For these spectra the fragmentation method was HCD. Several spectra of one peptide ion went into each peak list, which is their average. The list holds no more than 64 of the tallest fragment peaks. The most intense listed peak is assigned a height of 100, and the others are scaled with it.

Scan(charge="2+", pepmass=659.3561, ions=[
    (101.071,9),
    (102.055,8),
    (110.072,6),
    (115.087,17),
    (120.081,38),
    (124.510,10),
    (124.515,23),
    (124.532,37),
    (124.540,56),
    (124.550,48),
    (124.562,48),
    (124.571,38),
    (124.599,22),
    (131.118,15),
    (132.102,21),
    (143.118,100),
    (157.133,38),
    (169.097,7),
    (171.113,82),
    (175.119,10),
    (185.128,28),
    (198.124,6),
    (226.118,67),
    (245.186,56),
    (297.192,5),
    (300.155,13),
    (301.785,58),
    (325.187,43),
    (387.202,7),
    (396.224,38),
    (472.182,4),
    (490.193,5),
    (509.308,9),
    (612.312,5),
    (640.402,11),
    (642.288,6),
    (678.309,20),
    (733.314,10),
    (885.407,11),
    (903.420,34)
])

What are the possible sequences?
1. AVEGSSFPQVALL (0.99)

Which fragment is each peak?
143.118: a2 | 171.113: b2 | 245.186: y2 | 325.187: internal-PQV | 396.224: internal-PQVA | 120.081: imm(F) | 903.420: b9 | 132.102: y1 | 678.309: b7 | 300.155: b3 | 640.402: y6 | 885.407: b9-H2O | 509.308: internal-PQVAL | 101.071: imm(Q) | 102.055: imm(E)

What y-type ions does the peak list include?
y1, y2 and y6.